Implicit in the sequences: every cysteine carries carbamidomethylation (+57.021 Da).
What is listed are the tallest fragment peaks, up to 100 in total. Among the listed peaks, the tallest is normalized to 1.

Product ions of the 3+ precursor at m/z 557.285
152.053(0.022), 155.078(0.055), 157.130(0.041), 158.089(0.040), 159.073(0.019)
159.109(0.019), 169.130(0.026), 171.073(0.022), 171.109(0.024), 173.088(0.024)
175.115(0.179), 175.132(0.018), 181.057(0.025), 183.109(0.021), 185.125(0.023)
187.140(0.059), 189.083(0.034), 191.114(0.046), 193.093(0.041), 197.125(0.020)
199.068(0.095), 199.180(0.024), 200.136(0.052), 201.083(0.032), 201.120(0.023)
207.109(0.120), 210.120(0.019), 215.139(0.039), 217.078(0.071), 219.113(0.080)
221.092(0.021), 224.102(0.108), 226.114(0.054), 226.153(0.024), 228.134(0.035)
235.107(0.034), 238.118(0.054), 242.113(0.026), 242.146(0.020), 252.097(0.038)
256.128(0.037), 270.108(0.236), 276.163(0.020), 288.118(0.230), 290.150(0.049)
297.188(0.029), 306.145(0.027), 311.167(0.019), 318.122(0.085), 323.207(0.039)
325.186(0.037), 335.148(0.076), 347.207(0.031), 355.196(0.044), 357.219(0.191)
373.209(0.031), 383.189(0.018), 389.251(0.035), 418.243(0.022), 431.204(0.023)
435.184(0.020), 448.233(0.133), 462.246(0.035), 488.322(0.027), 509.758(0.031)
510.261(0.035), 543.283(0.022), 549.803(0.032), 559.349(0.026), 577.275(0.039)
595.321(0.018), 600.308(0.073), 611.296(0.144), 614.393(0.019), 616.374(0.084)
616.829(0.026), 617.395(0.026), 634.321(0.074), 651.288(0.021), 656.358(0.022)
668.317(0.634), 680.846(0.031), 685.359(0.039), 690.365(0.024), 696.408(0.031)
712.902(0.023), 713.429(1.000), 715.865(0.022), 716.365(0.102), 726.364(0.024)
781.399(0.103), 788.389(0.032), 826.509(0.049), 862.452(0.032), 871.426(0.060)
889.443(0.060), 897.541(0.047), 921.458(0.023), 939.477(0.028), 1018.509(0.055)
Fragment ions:
335.15  y2 +CR
448.23  y3 +I
611.30  y4 +Y
668.32  y5 +G
781.40  y6 +I
939.48  y8 +GT
200.14  b2 +AK
347.21  b3 +F
418.24  b4 +A
634.32  b6 +SE
788.39  b8 +PG
889.44  b9 +T
318.12  y2-NH3
431.20  y3-NH3
651.29  y5-NH3
921.46  y8-H2O
1018.51  y9-H2O
509.76  y9-H2O(2+)
183.11  b2-NH3
871.43  b9-H2O
238.12  int(PGT-H2O)
256.13  int(PGT)
306.15  int(FAS)
435.18  int(FASE)
510.26  y9-H2O(2+) 13C
Peptide: AKFASEPGTIGYICR (secure, 99%)
Elemental formula: C74H116N20O22S
Share of listed intensity explained: 30%
Bond coverage: 11 of 14
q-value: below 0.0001
Source protein: Aminotransferase, class III (SPO3471, Q5LMU1)
Position in protein: 392-406
Species: Ruegeria pomeroyi
Neutral mass: 1668.833 Da
Order not shown by the fragments: A1-K2, S5-E6, C14-R15
Apparently also in the isolation window: ESALPGAVLTR (2+), giving b3 288.12, y3 389.25, y4 488.32, y6 616.37, y7 713.43, y8 826.51

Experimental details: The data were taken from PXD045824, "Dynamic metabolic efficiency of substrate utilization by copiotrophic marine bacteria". The study's record names Alteromonas macleodii and Ruegeria pomeroyi DSS-3. Protease for the digest: trypsin. MS/MS acquired on Orbitrap Fusion.